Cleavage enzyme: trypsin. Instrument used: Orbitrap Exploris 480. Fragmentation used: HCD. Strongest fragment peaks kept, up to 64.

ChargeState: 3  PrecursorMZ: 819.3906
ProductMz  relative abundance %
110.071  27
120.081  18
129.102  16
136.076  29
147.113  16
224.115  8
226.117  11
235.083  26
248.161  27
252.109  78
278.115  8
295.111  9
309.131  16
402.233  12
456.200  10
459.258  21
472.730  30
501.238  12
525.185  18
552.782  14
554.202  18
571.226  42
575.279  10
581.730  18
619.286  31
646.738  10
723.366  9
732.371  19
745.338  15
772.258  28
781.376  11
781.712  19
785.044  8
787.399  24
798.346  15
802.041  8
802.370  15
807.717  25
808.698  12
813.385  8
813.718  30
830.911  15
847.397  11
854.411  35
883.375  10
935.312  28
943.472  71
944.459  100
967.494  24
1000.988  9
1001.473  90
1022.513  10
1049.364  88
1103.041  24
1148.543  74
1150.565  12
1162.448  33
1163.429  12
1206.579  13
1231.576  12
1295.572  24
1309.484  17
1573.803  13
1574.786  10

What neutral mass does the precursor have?
(m/z − 1.00728) × 3 = 2455.150 Da.

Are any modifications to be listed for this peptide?
Yes, specifically carbamidomethylation on C11.

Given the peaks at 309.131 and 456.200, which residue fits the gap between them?
Gap of 147.069 observed, consistent with residue mass 147.068 for phenylalanine (F).

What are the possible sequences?
NHGFDPQSPLC[Carbamidomethyl]VHIMMSGTVTK
Estimated confidence: secure, 99%

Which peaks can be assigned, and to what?
immonium H = 110.07; immonium F = 120.08; y1-H2O = 129.10; y1 = 147.11; a2 = 224.12; b2-NH3 = 235.08; y2 = 248.16; b2 = 252.11; b3 = 309.13; b4 = 456.20; y10(2+) = 552.78; b5-NH3 = 554.20; b5 = 571.23; y7 = 723.37; b13(2+) = 745.34; y21(3+) = 781.38; y21(3+) 13C = 781.71; y14(2+) = 787.40; prec-H2O(3+) = 813.39; prec-NH3(3+) = 813.72; y15(2+) = 830.91; y8 = 854.41; b8 = 883.38; y17(2+) = 943.47; y9 = 967.49; y18(2+) = 1000.99; y20(2+) = 1103.04; y14 = 1573.80
Likely interfering peptide: DMHGDSEYNIM[Oxidation]FGPDIC[Carbamidomethyl]GPGTK (3+), giving y4 = 402.23; y5 = 459.26; y6 = 619.29; y7 = 732.37; b7 = 772.26; y8 = 847.40; y10 = 1001.47; b9 = 1049.36; y11 = 1148.54; b10 = 1162.45; y12 = 1295.57; b11 = 1309.48